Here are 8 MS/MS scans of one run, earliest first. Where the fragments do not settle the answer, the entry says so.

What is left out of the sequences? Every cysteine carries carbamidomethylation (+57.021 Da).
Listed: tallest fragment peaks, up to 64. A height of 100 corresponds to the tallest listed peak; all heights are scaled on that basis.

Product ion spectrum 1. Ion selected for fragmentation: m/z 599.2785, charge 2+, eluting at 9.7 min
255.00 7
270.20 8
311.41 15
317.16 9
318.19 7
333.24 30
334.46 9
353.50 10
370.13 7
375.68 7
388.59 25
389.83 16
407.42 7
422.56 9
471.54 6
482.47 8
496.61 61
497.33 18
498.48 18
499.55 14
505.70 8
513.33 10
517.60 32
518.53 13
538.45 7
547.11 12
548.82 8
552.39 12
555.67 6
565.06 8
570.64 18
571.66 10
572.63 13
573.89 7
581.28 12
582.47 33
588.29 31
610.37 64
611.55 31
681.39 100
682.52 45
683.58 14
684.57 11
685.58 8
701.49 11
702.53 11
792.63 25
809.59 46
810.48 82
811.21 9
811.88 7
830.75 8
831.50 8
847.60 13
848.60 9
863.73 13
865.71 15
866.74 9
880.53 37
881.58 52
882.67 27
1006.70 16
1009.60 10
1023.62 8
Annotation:
333.24,y3 +GTR
610.37,y5 +NY
681.39,y6 +A
810.48,y7 +Q[Deamidated]
881.58,y8 +A
1009.60,y9 +Q
505.70,y9^2
548.82,y10^2 +S
317.16,b3 +TSQ
588.29,b6 +AQ[Deamidated]A
1023.62,b10
370.13,b4-18
847.60,b8-18
496.61,y4 or y9-18^2
611.55,y5 isotope
682.52,y6 isotope
848.60,b8-18 isotope
882.67,y8 isotope
Interpretation: TSQAQ[Deamidated]ANYGTR (90%) or TSQ[Deamidated]AQANYGTR (5%)
Too few site-determining ions to place the modification firmly.
Protein match: Secreted protein (SLIV_27025, A0ABN4E7D2)

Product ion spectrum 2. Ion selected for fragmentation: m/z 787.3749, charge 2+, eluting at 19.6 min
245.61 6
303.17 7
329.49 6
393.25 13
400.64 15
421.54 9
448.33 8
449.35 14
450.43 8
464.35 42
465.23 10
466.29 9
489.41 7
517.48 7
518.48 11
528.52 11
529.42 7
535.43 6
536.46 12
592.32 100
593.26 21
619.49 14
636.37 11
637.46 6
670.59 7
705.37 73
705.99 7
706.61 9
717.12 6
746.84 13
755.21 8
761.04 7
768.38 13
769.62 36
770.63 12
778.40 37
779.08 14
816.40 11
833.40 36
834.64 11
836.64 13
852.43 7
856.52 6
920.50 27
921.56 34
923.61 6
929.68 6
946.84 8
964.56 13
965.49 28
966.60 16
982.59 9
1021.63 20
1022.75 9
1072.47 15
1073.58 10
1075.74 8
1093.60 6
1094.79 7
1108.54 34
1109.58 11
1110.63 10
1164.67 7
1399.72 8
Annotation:
393.25,y3 +M[Oxidation]AR
464.35,y4 +A
592.32,y5 +Q
705.37,y6 +I
833.40,y7 +Q
920.50,y8 +S
1021.63,y9 +T
1108.54,y10 +S
303.17,b3 +QSS
982.59,b9
1399.72,b13
816.40,y7-17
448.33,b4-18
449.35,b4-17
852.43,b8-17
964.56,b9-18
965.49,b9-17
1093.60,b10-17
1164.67,b11-17
636.37,b6-18 or y11^2
778.40,p-18^2
465.23,y4 isotope
593.26,y5 isotope
966.60,b9-17 isotope
1022.75,y9 isotope
1109.58,y10 isotope
Interpretation: QSSYSTSQIQAM[Oxidation]AR (90%)
Protein match: Transglycosylase SLT domain-containing protein (SLIV_13240, A0ABN4DS43)

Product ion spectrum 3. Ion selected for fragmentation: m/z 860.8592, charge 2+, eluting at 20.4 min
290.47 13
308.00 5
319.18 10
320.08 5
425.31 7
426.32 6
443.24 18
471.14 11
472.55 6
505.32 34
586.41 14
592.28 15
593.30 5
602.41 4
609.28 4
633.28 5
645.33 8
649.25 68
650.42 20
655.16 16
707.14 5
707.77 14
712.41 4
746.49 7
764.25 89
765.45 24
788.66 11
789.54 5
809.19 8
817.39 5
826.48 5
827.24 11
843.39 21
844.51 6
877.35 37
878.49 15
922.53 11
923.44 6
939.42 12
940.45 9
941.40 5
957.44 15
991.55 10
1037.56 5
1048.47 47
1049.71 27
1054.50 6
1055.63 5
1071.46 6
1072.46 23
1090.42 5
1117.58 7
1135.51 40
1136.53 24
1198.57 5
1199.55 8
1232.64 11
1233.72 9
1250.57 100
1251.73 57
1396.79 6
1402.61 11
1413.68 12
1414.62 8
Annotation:
319.18,y3 +GSR
505.32,y5 +GE
592.28,y6 +S
649.25,y7 +G
764.25,y8 +D
877.35,y9 +I
991.55,y10 +N
1048.47,y11 +G
1135.51,y12 +S
1250.57,y13 +N[Deamidated]
1413.68,y14 +Y
471.14,b4
586.41,b5 +N[Deamidated]
957.44,b9
1072.46,b10 +D
1402.61,b14
1117.58,y12-18
1232.64,y13-18
655.16,b6-18
712.41,b7-18
826.48,b8-18
827.24,b8-17
939.42,b9-18
1054.50,b10-18
1198.57,b12-18
1199.55,b12-17
443.24,a4
645.33,a6
593.30,y6 isotope
650.42,y7 isotope
765.45,y8 isotope
878.49,y9 isotope
1055.63,b10-18 isotope
1136.53,y12 isotope
1233.72,y13-18 isotope
1251.73,y13 isotope
1414.62,y14 isotope
Interpretation: GSYYN[Deamidated]SGNIDGSGEGSR (99%)
Protein match: N-acetylmuramoyl-L-alanine amidase (SLIV_27125, A0ABM5R7J6)

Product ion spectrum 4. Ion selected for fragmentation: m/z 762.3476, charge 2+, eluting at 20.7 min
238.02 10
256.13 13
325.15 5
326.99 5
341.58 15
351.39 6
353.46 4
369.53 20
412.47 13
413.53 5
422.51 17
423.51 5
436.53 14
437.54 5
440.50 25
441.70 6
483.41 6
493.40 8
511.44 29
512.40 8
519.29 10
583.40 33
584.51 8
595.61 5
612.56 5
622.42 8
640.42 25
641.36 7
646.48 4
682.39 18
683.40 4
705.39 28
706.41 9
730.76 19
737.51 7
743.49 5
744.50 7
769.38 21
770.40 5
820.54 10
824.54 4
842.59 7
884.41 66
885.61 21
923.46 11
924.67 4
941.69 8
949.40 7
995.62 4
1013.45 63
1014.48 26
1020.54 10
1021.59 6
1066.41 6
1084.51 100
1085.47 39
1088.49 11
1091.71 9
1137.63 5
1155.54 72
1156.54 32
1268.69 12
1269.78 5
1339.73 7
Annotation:
436.53,y3 +CTR
583.40,y4 +M[Oxidation]
682.39,y5 +V
769.38,y6 +S
884.41,y7 +D
1013.45,y8 +E
1084.51,y9 +A
1155.54,y10 +A
1268.69,y11 +L
1339.73,y12 +A
256.13,b3 +PSA
369.53,b4 +L
440.50,b5 +A
511.44,b6 +A
640.42,b7 +E
842.59,b9 +DS
941.69,b10 +V
1088.49,b11 +M[Oxidation]
995.62,y8-18
1066.41,y9-18
1137.63,y10-18
238.02,b3-18
351.39,b4-18
422.51,b5-18
493.40,b6-18
622.42,b7-18
737.51,b8-18
824.54,b9-18
923.46,b10-18
412.47,a5
483.41,a6
423.51,b5-18 isotope
437.54,y3 isotope
441.70,b5 isotope
512.40,b6 isotope
584.51,y4 isotope
641.36,b7 isotope
683.40,y5 isotope
770.40,y6 isotope
1014.48,y8 isotope
1085.47,y9 isotope
1156.54,y10 isotope
1269.78,y11 isotope
Interpretation: PSALAAEDSVM[Oxidation]CTR (99%)
Protein match: Protease inhibitor (sti1, P61153)

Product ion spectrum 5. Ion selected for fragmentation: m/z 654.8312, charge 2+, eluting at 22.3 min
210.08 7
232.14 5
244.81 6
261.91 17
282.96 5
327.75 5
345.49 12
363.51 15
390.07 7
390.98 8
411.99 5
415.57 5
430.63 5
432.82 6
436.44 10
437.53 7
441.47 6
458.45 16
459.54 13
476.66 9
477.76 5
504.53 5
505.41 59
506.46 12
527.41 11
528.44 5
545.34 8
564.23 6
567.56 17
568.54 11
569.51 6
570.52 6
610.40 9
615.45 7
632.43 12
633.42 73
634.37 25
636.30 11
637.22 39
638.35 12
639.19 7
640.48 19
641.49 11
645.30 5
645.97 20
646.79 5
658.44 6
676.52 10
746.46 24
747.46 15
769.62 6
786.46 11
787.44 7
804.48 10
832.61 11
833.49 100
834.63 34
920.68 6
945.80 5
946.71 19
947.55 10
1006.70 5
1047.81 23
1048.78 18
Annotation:
232.14,y2 +GR
505.41,y5 +N[Deamidated]SA
633.42,y6 +Q
746.46,y7 +I
833.49,y8 +S
946.71,y9 +L
1047.81,y10 +T
363.51,b3 +FNT
676.52,b6 +LSI
804.48,b7 +Q
1006.70,b9 +N[Deamidated]S
615.45,y6-18
458.45,b4-18
545.34,b5-18
658.44,b6-18
786.46,b7-18
645.97,p-18^2
506.46,y5 isotope
634.37,y6 isotope
747.46,y7 isotope
834.63,y8 isotope
947.55,y9 isotope
1048.78,y10 isotope
Interpretation: FNTLSIQN[Deamidated]SAGR (95%)
Protein match: Secreted protein (SLIV_07145, A0ABM5QX61)

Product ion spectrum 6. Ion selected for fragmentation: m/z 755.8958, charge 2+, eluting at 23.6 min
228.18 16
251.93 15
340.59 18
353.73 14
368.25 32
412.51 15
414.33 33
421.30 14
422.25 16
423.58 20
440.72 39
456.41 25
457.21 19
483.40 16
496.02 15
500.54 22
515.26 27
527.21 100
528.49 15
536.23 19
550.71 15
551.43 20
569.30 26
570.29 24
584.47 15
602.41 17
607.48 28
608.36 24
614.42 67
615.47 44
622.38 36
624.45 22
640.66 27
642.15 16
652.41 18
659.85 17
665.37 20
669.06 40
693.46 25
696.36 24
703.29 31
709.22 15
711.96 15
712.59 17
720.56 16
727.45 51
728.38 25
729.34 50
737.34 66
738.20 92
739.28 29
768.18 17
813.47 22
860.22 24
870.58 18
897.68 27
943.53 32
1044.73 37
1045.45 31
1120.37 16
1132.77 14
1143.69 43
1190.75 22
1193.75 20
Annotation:
614.42,y5
729.34,y6 +D
943.53,y8 +TI
1044.73,y9 +T
1143.69,y10 +V
368.25,b4
897.68,b9
551.43,b6-17
652.41,b7-17
1190.75,b12-18
Interpretation: PGNVVTTIDPDVQR (80%)

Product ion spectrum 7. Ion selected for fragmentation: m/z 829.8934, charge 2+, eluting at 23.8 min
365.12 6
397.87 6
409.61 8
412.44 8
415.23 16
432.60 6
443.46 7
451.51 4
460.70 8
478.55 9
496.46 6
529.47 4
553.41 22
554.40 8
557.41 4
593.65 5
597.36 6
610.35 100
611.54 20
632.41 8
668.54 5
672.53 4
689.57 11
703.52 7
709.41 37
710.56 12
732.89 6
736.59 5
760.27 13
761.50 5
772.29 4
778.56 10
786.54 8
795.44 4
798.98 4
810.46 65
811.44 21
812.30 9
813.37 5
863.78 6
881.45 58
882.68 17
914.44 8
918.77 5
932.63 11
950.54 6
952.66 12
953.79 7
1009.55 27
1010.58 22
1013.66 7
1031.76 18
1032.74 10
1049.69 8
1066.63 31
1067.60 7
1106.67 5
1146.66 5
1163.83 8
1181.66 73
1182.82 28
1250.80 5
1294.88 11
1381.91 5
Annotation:
553.41,y5
610.35,y6 +G
709.41,y7 +V
810.46,y8 +T
881.45,y9 +A
952.66,y10 +A
1009.55,y11 +G
1066.63,y12 +G
1181.66,y13 +N[Deamidated]
1294.88,y14 +L
1381.91,y15 +S
365.12,b4
478.55,b5 +L
778.56,b9
950.54,b11 +AT
1106.67,b13 +VG
1250.80,b15 +GS
632.41,b7-18
689.57,b8-18
760.27,b9-18
932.63,b11-18
1031.76,b12-18
1146.66,b14-17
554.40,y5 isotope
611.54,y6 isotope
710.56,y7 isotope
811.44,y8 isotope
953.79,y10 isotope
1032.74,b12-18 isotope
1067.60,y12 isotope
1182.82,y13 isotope
Interpretation: GGYSLN[Deamidated]GGAATVGGSSFR (98%)
Protein match: Htaa domain-containing protein (SLIV_26365, A0ABM5R6R1)

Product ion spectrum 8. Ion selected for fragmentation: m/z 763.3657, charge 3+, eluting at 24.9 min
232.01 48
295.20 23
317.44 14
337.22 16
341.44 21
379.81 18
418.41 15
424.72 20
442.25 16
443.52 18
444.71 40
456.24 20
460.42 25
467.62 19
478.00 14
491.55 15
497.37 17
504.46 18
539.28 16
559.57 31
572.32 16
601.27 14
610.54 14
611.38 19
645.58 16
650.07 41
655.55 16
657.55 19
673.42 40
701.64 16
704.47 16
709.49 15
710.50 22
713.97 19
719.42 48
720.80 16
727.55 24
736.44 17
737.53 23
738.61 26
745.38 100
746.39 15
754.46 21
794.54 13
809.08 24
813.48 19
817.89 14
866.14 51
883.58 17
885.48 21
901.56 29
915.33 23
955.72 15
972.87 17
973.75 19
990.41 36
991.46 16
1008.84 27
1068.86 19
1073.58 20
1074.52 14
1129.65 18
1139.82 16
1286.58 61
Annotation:
232.01,y2 +GR
444.71,y4 +PD
572.32,y5 +K
701.64,y6 +E
650.07,y13^2
915.33,y18^2
460.42,b5
559.57,b6 +V
673.42,b7 +N
990.41,b10 +VFA
794.54,b17^2
442.25,b5-18
754.46,b8-18
901.56,b9-18
991.46,b10 isotope
Interpretation: DGTGEVNVFAPGDLGTGEKPDGR (90%)
Protein match: Secreted protein (SLIV_35580, A0ABN4E4M7)

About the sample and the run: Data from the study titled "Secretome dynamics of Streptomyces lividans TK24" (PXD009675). The sample material stems from Streptomyces lividans TK24. Protein digestion was performed with trypsin. Peptide fragmentation: CID. Fragment m/z values are accurate only to about 0.5.